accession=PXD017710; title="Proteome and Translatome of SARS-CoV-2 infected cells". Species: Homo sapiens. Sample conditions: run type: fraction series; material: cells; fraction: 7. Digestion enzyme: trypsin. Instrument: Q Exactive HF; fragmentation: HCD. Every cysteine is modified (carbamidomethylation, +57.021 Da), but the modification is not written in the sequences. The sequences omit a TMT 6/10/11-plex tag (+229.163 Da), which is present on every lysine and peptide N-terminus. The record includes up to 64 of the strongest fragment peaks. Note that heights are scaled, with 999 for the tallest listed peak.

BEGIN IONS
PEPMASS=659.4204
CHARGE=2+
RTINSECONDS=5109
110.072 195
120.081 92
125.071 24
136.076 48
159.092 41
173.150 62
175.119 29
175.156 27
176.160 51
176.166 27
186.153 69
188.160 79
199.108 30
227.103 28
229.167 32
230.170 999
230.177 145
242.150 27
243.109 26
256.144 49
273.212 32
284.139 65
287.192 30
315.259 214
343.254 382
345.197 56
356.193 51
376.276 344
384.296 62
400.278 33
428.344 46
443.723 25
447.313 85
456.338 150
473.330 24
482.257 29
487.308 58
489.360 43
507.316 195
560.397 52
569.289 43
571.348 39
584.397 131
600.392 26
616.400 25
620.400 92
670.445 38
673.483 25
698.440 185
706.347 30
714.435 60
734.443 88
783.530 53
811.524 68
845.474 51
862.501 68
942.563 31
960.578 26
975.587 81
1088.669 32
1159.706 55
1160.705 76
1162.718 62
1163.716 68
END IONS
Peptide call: LIQNIMK
Confidence in the match: 0.99
Modifications: only the fixed ones; Formula: C54[13C]8H110N12[15N]2O14S; Error: +0.5 ppm; Explained intensity: 59%; Bond coverage: 6 of 6; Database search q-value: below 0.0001; Taxon: Homo sapiens
Fragment matches: 376.276 y1; 507.316 y2; 620.400 y3; 734.443 y4; 862.501 y5; 975.587 y6; 343.254 b1; 456.338 b2; 584.397 b3; 698.440 b4; 811.524 b5; 942.563 b6; 845.474 y5-NH3; 315.259 a1; 428.344 a2; 670.445 a4; 783.530 a5; 356.193 internal-IQN; 230.170 cleaved tag